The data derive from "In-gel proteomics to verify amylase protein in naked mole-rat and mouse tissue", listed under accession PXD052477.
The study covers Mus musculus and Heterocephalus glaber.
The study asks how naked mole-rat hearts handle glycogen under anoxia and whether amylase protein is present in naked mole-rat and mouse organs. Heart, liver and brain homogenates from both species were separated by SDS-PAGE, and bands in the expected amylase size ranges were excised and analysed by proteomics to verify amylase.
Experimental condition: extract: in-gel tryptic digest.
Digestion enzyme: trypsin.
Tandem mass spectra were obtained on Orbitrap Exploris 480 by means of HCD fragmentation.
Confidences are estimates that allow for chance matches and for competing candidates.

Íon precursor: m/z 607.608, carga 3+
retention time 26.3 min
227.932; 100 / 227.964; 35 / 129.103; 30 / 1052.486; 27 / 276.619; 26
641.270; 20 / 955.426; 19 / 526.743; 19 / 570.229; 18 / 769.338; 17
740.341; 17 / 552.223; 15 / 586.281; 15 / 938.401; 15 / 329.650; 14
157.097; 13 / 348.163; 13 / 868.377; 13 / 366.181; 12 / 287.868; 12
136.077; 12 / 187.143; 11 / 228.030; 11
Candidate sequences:
- EVHGM[Oxidation]AQPSQNNFW[Dioxidation]K (confidence 35%)
- none of these (confidence 65%)
Peak identities:
* 129.10 = y1-H2O
* 276.62 = b5-H2O 2+
* 348.16 = b3-H2O
* 366.18 = b3
* 526.74 = y8 2+
* 552.22 = b5-H2O
* 570.23 = b5
* 641.27 = b6
* 740.34 = y5
* 769.34 = b7
* 938.40 = y7-NH3
* 955.43 = y7
* 1052.49 = y8